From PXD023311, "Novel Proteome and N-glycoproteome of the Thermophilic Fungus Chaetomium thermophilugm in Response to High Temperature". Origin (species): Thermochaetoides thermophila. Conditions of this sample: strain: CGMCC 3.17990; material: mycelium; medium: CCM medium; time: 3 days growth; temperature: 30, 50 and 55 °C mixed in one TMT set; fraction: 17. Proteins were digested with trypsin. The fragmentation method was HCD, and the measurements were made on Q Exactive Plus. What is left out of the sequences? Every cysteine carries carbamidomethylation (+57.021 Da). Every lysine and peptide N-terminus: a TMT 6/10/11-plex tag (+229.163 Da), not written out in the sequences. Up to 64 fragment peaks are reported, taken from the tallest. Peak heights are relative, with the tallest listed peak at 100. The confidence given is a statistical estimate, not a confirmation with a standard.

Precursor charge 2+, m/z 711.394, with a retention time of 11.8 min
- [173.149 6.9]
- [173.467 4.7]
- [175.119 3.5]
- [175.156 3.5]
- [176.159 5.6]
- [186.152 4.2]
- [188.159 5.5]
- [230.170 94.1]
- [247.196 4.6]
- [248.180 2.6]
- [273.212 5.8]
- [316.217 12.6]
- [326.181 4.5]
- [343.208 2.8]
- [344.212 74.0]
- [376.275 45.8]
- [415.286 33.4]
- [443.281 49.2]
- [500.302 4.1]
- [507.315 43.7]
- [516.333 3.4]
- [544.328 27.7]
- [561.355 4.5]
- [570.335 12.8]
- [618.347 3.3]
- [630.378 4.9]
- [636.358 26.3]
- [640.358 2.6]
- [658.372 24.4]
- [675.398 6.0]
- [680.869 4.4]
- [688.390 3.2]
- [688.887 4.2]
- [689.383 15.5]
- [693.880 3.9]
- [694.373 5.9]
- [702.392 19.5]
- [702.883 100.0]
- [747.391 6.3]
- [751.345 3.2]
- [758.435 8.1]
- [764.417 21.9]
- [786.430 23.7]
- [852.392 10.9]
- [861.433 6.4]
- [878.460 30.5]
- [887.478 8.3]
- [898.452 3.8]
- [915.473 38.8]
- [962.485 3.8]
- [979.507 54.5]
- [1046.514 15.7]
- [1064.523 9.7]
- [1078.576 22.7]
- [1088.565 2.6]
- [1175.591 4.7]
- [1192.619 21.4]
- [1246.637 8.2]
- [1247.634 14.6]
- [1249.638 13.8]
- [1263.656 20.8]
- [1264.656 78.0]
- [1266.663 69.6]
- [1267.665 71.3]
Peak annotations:
mz,ion
230.17,cleaved tag
316.22,a_1
344.21,b_1
376.28,y_1
415.29,a_2
443.28,b_2
507.32,y_2
516.33,a_3
544.33,b_3
618.35,y_3-H2O
630.38,a_4
636.36,y_3
640.36,b_4-H2O
658.37,b_4
702.39,precursor-H2O++
702.88,precursor-NH3++
747.39,y_4-NH3
758.44,a_5
764.42,y_4
786.43,b_5
861.43,y_5-NH3
878.46,y_5
887.48,a_6
898.45,b_6-NH3
915.47,b_6
962.49,y_6-NH3
979.51,y_6
1046.51,b_7
1078.58,y_7
Best candidate: NVTNQEMK
Probability correct: 0.99
PTMs: only the fixed ones; Calculated mass: 1420.7750 Da; Matched intensity: 64%; Backbone bonds with an ion: 7 of 7; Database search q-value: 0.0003; Neutral mass: 1420.773 Da; Order not fixed by the main ion series: none